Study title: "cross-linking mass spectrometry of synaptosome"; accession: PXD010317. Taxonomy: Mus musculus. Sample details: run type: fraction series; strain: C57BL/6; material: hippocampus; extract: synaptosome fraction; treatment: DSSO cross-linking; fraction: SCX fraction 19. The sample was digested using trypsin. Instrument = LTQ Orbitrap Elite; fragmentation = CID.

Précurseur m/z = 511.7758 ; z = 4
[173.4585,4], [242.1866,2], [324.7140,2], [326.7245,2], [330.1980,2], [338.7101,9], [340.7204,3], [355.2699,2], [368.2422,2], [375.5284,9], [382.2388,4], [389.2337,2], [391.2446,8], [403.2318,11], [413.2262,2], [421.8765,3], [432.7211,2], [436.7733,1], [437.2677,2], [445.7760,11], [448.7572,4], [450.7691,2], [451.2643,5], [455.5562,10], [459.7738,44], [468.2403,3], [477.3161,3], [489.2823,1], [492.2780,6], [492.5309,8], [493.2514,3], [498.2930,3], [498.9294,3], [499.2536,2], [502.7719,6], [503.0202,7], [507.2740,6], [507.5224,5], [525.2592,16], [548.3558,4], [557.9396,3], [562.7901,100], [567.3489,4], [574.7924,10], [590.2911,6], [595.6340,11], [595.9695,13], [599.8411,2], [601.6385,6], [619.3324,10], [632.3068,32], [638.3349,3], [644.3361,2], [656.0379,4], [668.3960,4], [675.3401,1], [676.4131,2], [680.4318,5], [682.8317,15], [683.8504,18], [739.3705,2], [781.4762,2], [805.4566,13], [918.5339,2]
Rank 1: IKIPDLTDVNAIDRW(+31.99)SR
Estimated probability: 80%
Measured neutral mass: 2043.074 Da
Peak assignments: 242.1866 = b(2) | 340.7204 = b(6)++ | 355.2699 = b(3) | 382.2388 = b(7)-H2O++ | 391.2446 = b(7)++ | 421.8765 = y(10)+++ | 432.7211 = y(6)++ | 448.7572 = b(8)++ | 455.5562 = y(11)+++ | 468.2403 = y(7)++ | 489.2823 = b(9)-H2O++ | 493.2514 = y(12)+++ | 498.2930 = b(9)++ | 507.2740 = parent-H2O++++ | 507.5224 = parent-NH3++++ | 525.2592 = y(8)++ | 567.3489 = b(5) | 574.7924 = y(9)++ | 601.6385 = y(15)+++ | 632.3068 = y(10)++ | 644.3361 = y(16)+++ | 680.4318 = b(6) | 682.8317 = y(11)++ | 739.3705 = y(12)++ | 781.4762 = b(7)